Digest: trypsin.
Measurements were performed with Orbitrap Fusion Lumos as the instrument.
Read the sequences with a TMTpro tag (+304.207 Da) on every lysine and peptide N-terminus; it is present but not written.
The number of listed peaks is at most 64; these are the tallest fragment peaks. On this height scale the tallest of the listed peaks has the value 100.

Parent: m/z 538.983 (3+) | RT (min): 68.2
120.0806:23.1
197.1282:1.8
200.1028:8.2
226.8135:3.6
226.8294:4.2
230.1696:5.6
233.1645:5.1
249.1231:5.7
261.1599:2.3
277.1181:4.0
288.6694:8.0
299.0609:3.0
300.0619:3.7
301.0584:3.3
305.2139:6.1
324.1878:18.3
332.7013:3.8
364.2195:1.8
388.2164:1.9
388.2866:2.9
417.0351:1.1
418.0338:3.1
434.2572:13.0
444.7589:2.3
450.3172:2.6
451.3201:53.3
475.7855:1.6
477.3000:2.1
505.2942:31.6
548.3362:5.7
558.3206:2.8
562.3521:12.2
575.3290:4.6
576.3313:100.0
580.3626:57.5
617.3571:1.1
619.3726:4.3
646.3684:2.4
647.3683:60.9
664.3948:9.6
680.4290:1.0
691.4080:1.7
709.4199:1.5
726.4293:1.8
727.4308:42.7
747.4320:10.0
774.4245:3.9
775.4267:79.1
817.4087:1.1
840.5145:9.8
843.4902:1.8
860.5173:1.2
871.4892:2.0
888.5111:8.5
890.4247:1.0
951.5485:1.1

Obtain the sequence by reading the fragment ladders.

Precursor (3+) at m/z 538.983: neutral mass 1613.927 Da.

y ladder from the C-terminus, baseline water + proton = 19.018:
y1 451.3201: +432.3023 = K(+304.21)
y2 580.3626: +129.0425 = E
y3 727.4308: +147.0682 = F
y4 840.5145: +113.0837 = L/I
The gap from the last y ion to the whole peptide (MH+) is 774.42, which corresponds to a gap, not read here

From a start of one proton (1.007), the b ions read from the N-terminal end:
b1 434.2572: +433.2499 = E with the terminal +304.21
b2 505.2942: +71.0370 = A
b3 576.3313: +71.0371 = A
b4 647.3683: +71.0370 = A
b5 775.4267: +128.0584 = Q
b6 888.5111: +113.0844 = L/I
Delta (MH+ - H2O - last b): 708.41 = a gap, not read here

The matched peptide is EAAAQLFEK, calculated mass 1613.927 Da. The ladders do not distinguish L from I.

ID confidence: 0.99
Fragment ions: y1 +K (451.32) | y2 +E (580.36) | y3 +F (727.43) | y3^2 (364.22) | y4 +L (840.51) | b1 +E (434.26) | b2 +A (505.29) | b3 +A (576.33) | b4 +A (647.37) | b5 +Q (775.43) | b6 +L (888.51) | y2-H2O (562.35) | y3-H2O (709.42) | y5-NH3 (951.55) | y5-H2O^2 (475.79) | b3-H2O (558.32) | b6-NH3 (871.49) | a2 (477.30) | a3 (548.34) | a4 (619.37) | a5 (747.43) | a6 (860.52) | AQ internal (200.10) | LF-CO internal (233.16) | FE-CO internal (249.12) | LF internal (261.16) | FE internal (277.12) | F immonium (120.08) | tag ion (305.21)